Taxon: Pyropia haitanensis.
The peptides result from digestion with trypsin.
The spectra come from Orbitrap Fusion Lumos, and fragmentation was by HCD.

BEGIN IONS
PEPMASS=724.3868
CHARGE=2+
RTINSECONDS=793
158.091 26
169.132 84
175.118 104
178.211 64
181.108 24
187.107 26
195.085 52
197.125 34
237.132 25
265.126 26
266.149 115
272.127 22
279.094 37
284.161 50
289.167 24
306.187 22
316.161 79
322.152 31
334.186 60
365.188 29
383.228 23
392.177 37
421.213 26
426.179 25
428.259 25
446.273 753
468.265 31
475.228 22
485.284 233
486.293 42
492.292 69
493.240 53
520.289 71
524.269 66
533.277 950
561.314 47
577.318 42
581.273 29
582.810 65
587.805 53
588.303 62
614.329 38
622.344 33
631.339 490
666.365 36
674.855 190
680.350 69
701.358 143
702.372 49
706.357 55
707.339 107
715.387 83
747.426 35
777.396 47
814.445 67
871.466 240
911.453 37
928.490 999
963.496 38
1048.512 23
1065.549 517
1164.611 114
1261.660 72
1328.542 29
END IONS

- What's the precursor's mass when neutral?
  That works out to 1446.759 Da: (m/z − 1.00728) × 2.

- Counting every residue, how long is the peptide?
  Residue count: 14.

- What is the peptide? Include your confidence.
  VSPVHGGLSEPVNR - 99%

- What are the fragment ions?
  y1-17 at 158.091; y1 at 175.118; b2 at 187.107; b3-18 at 266.149; b3 at 284.161; y2 at 289.167; int PVH at 334.186; b4 at 383.228; y4-17 at 468.265; y4 at 485.284; a5 at 492.292; b5 at 520.289; y10-18^2 at 524.269; y10^2 at 533.277; int PVHGGL at 561.314; b6 at 577.318; y11^2 at 582.810; y5 at 614.329; y12^2 at 631.339; y13^2 at 674.855; y6 at 701.358; parent-18^2 at 715.387; b8 at 747.426; y7 at 814.445; y8 at 871.466; y9-17 at 911.453; y9 at 928.490; b10 at 963.496; y10-17 at 1048.512; y10 at 1065.549; y11 at 1164.611; y12 at 1261.660

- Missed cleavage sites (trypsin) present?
  None present.

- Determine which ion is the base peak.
  m/z 928.490 is y9: the last 9 residues (GGLSEPVNR), charge 1+.